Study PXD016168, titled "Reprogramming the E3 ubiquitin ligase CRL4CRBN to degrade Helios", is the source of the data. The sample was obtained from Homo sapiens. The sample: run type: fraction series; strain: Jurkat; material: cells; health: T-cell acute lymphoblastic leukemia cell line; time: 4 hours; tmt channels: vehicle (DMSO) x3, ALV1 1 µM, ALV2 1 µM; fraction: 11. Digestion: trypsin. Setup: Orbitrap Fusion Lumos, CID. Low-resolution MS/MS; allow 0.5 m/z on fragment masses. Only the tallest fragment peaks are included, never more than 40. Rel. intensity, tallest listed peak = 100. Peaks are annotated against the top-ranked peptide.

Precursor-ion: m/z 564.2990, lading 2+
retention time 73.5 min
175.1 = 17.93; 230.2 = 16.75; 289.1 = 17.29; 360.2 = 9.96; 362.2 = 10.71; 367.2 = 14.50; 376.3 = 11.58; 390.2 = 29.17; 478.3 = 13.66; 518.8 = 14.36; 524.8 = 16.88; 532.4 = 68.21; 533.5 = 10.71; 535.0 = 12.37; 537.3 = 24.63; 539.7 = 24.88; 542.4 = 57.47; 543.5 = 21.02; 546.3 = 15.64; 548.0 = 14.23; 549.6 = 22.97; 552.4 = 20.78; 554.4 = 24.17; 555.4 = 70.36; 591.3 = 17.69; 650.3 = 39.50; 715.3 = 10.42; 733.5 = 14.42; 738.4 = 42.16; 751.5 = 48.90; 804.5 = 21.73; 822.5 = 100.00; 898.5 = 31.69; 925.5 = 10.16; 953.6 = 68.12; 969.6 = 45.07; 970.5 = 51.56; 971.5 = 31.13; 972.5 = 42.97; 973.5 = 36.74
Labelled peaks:
175.1: y1
289.1: y2-17
360.2: y3-17
362.2: a1
390.2: b1
478.3: y4
537.3: b2
555.4: prec-18^2+
591.3: y5
650.3: b3
733.5: b4-18
738.4: y6
751.5: b4
804.5: b5-18
822.5: b5
925.5: a6
953.6: b6
Top candidate: [TMT6plex]-C[Carbamidomethyl]FLTAMR - high
Modifications: a TMT 6/10/11-plex tag on the N-terminus and carbamidomethylation on C1 | Chemical formula: C46[13C]4H83N12[15N]O12S2 | Backbone bonds with an ion: 6 of 6 | Measured neutral mass: 1126.583 Da